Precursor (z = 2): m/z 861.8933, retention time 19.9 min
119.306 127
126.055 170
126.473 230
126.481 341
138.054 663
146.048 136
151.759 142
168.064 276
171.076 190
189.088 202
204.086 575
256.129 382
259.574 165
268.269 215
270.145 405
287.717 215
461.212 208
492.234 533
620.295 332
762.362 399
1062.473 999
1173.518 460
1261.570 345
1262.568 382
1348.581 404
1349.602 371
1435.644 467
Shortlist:
  TSVSSAQGQDAAQSEEK	99%
Modifications: none
Molecular formula: C67H111N21O32
Explained intensity: 55%
Bonds covered: 8 of 16
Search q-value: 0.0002
Protein: Cornulin (CRNN, Q9UBG3)
Precursor neutral mass: 1721.772 Da
Order not fixed by the main ion series: T1-S2, A6-Q7, G8-D10, S14-K17
Ion assignments:
119.306 127 ?
126.055 170 ?
126.473 230 ?
126.481 341 ?
138.054 663 ?
146.048 136 ?
151.759 142 ?
168.064 276 ?
171.076 190 b2-H2O
189.088 202 b2
204.086 575 ?
256.129 382 ?
259.574 165 ?
268.269 215 ?
270.145 405 b3-H2O
287.717 215 ?
461.212 208 ?
492.234 533 y4
620.295 332 y5
762.362 399 y7
1062.473 999 y10
1173.518 460 y11-NH3
1261.570 345 y12
1262.568 382 y12 M+1
1348.581 404 y13
1349.602 371 ?
1435.644 467 y14

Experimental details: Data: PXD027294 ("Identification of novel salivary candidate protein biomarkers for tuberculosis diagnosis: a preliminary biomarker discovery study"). The sample was obtained from Homo sapiens. Sample details: material: saliva. The sample was digested using trypsin. Recorded with HCD fragmentation (instrument: Q Exactive).